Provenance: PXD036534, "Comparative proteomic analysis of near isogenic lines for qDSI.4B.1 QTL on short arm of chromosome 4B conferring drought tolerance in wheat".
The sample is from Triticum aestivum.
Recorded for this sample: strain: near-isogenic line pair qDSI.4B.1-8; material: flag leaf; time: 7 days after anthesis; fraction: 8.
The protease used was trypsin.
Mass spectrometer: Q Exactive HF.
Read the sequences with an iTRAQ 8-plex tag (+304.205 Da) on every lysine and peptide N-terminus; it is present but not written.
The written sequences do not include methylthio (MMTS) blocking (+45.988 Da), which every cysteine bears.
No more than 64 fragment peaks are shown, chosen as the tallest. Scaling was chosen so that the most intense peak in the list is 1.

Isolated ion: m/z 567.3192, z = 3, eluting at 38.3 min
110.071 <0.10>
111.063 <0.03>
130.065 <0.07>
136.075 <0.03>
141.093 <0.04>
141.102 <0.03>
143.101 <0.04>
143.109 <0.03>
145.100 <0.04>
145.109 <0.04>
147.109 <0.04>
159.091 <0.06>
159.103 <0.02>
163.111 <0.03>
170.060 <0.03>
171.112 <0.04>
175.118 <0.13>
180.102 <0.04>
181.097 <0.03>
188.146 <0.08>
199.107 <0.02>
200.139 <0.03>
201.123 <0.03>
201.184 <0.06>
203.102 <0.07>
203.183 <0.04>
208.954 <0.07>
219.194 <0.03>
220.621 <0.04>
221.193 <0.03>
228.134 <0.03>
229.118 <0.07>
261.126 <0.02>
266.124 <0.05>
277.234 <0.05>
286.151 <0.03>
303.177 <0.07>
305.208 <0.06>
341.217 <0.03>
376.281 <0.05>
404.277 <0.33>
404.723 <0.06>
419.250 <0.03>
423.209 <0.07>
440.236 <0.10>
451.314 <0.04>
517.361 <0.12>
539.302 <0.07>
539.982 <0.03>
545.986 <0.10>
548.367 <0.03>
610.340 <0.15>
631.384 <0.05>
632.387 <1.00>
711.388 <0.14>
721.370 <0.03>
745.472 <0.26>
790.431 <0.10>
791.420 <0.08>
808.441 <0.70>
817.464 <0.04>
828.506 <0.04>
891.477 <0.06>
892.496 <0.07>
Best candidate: VLDIM(+15.99)PTAVHQR
Match confidence: 0.99
Modifications: oxidation on M5; Chemical formula: C67[13C]7H126N21[15N]O21S; Theoretical neutral mass: 1698.9394 Da; Mass error: -2.1 ppm; Matched intensity: 73%; Cleavages seen: 11 of 11; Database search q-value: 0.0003; Precursor neutral mass: 1698.936 Da; Stretches of unproven order: none
Peaks accounted for: {"110.071": "imm. H", "171.112": "internal AV", "175.118": "y1", "181.097": "internal PT-H2O", "199.107": "internal PT", "201.123": "internal LD-CO", "220.621": "y3^2+", "229.118": "internal LD", "261.126": "internal IM(+15.99)", "266.124": "internal HQ", "286.151": "y2-NH3", "303.177": "y2", "376.281": "a1", "404.277": "b1", "404.723": "y7^2+", "423.209": "y3-NH3", "440.236": "y3", "517.361": "b2", "539.302": "y4", "545.986": "parent-CH4SO^3+", "610.340": "y5", "632.387": "b3", "711.388": "y6", "745.472": "b4", "790.431": "y7-H2O", "791.420": "y7-NH3", "808.441": "y7", "828.506": "b5-CH4SO", "891.477": "y8-CH4SO"}